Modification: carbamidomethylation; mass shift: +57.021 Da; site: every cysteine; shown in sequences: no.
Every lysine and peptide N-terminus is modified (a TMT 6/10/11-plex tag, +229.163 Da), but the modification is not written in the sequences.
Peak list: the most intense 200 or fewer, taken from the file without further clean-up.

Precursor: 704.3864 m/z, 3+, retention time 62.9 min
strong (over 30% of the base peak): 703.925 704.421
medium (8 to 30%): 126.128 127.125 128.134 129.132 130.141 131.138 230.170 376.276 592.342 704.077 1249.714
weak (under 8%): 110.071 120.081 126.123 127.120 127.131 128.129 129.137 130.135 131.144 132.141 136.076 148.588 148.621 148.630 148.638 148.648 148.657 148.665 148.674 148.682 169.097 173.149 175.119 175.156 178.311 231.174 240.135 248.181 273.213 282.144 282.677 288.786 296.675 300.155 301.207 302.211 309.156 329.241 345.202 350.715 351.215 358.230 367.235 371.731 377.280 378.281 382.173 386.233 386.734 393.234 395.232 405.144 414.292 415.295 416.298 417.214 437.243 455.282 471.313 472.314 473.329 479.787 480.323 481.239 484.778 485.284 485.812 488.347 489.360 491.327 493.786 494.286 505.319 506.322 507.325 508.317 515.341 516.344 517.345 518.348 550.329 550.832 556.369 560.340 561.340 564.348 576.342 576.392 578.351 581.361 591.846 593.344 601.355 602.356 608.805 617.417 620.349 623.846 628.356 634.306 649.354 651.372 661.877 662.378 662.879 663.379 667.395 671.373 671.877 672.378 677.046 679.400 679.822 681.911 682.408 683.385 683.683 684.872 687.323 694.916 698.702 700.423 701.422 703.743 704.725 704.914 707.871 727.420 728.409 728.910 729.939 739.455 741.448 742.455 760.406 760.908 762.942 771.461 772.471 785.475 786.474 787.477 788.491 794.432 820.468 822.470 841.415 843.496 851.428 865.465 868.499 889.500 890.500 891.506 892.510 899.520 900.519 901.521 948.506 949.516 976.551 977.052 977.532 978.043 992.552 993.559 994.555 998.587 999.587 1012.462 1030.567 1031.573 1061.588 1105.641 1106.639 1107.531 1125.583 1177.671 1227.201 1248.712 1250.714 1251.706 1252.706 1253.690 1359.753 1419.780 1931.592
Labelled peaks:
- 376.28: y1 +K
- 578.35: y2 +W(+15.99)
- 679.40: y3 +T
- 794.43: y4 +D
- 865.47: y5 +A
- 1125.58: y7 +LM(+15.99)
- 760.41: y11++
- 358.23: b2 +GA
- 455.28: b3 +P
- 592.34: b4 +H
- 296.68: b4++
- 345.20: b5++ +P
- 437.24: b7++ +PS
- 493.79: b8++ +L
- 550.33: b9++ +L
- 623.85: b10++ +M(+15.99)
- 560.34: y2-H2O
- 662.38: y3-NH3
- 948.51: y6-CH4SO
- 1061.59: y7-CH4SO
- 728.41: y11-CH4SO++
- 484.78: b8-H2O++
- 707.87: b12-H2O++
- 564.35: a4
- 282.14: PPS internal
- 395.23: PPSL internal
- 508.32: PPSLL internal
- 110.07: H immonium
- 230.17: intact tag
- 126.12: tag reporter
- 126.13: tag reporter
- 127.12: tag reporter
- 127.13: tag reporter
- 127.13: tag reporter
- 128.13: tag reporter
- 128.13: tag reporter
- 129.13: tag reporter
- 129.14: tag reporter
- 130.14: tag reporter
- 130.14: tag reporter
- 131.14: tag reporter
- 131.14: tag reporter
- 132.14: tag reporter iso1
- 231.17: intact tag iso1
- 377.28: y1 iso1
- 378.28: y1 iso2
- 485.28: b8-H2O++ iso1
- 494.29: b8++ iso1
- 550.83: b9++ iso1
- 561.34: y2-H2O iso1
- 593.34: b4 iso1
- 663.38: y3-NH3 iso1
- 728.91: y11-CH4SO++ iso1
- 760.91: y11++ iso1
- 949.52: y6-CH4SO iso1
Ranked matches:
1. GAPHPPSLLM(+15.99)ADTW(+15.99)K [highly likely, 90%]
Monoisotopic mass: 2110.1287 Da
Precursor error: +4.1 ppm
Explained intensity: 32%
Bond coverage: 12 of 14
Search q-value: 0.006
Measured neutral mass: 2110.137 Da
Residues the ladder does not order: G1-A2, P6-S7

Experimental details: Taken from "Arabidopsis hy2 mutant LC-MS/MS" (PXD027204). The biological material was derived from Arabidopsis thaliana. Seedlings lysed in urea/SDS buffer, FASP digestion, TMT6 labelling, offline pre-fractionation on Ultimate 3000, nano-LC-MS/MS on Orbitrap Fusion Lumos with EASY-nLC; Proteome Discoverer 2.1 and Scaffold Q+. The sample: strain: Col-4; material: seedlings; genotype: wild type; medium: half-strength Murashige and Skoog, 1% sucrose, agar; fraction: 5. For digestion, trypsin was used. Setup: Orbitrap Fusion Lumos, HCD.